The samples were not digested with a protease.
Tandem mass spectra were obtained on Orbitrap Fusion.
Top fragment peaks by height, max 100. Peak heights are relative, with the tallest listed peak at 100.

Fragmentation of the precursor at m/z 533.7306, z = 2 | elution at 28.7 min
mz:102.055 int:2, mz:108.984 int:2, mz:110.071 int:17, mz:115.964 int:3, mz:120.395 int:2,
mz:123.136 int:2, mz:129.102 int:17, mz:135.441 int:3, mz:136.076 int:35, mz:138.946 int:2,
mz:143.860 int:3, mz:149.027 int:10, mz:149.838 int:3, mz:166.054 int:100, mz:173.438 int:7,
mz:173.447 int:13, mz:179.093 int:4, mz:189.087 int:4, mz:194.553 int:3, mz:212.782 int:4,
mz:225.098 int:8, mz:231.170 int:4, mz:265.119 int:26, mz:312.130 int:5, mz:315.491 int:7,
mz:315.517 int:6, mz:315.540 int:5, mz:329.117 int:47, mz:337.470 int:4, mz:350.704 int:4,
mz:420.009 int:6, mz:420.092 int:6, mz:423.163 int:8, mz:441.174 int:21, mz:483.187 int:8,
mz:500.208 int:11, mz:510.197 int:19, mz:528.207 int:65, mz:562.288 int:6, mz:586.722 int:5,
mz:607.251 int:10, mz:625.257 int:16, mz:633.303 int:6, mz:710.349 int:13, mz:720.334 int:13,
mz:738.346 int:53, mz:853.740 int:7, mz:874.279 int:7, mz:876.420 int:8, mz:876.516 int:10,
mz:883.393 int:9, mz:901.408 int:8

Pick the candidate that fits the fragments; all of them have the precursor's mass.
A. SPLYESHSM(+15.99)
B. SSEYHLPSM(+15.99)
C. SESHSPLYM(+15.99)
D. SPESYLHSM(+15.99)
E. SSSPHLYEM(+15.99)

C, namely SESHSPLYM(+15.99). Matched ions (b and y): 2 for A, 2 for B, 7 for C, 2 for D and 2 for E.

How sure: 99%
Fragment matches: 166.05 [y1]; 329.12 [y2]; 441.17 [b4]; 528.21 [b5]; 625.26 [b6]; 738.35 [b7]; 901.41 [b8]; 265.12 [y2-CH4SO]; 562.29 [y5-CH4SO]; 423.16 [b4-H2O]; 510.20 [b5-H2O]; 607.25 [b6-H2O]; 720.33 [b7-H2O]; 883.39 [b8-H2O]; 189.09 [a2]; 500.21 [a5]; 710.35 [a7]; 225.10 [SH internal]; 312.13 [SHS internal]; 102.06 [imm. E]; 110.07 [imm. H]; 136.08 [imm. Y]